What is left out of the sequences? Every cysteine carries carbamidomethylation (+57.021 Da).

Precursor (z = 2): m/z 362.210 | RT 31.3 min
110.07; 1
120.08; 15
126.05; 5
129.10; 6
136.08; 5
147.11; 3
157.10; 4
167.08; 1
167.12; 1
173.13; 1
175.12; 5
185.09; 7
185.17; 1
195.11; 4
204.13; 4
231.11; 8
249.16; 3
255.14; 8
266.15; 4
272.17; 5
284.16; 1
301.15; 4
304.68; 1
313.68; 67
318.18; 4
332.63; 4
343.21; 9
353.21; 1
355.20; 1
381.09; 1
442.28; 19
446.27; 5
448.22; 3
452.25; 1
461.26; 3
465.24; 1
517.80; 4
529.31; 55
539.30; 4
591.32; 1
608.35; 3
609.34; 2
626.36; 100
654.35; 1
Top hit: PPSVAPR (0.99)
Bond coverage: 6 of 6
Organism: Homo sapiens
Order not fixed by the main ion series: none
Ions assigned:
110.07; 1 "unknown"
120.08; 15 "unknown"
126.05; 5 "unknown"
129.10; 6 "unknown"
136.08; 5 "unknown"
147.11; 3 "unknown"
157.10; 4 "internal PS-CO"
167.08; 1 "internal PS-H2O"
167.12; 1 "a2"
173.13; 1 "unknown"
175.12; 5 "y1"
185.09; 7 "internal PS"
185.17; 1 "unknown"
195.11; 4 "b2"
204.13; 4 "unknown"
231.11; 8 "unknown"
249.16; 3 "unknown"
255.14; 8 "y2-NH3"
266.15; 4 "internal PSV-H2O"
272.17; 5 "y2"
284.16; 1 "internal PSV"
301.15; 4 "unknown"
304.68; 1 "y6-H2O^2"
313.68; 67 "y6^2"
318.18; 4 "unknown"
332.63; 4 "unknown"
343.21; 9 "y3"
353.21; 1 "parent-H2O^2"
355.20; 1 "internal PSVA"
381.09; 1 "unknown"
442.28; 19 "y4"
446.27; 5 "unknown"
448.22; 3 "unknown"
452.25; 1 "b5"
461.26; 3 "unknown"
465.24; 1 "unknown"
517.80; 4 "unknown"
529.31; 55 "y5"
539.30; 4 "unknown"
591.32; 1 "unknown"
608.35; 3 "y6-H2O"
609.34; 2 "y6-NH3"
626.36; 100 "y6"
654.35; 1 "unknown"

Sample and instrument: Sample source (organism): Homo sapiens. Fragmentation: HCD.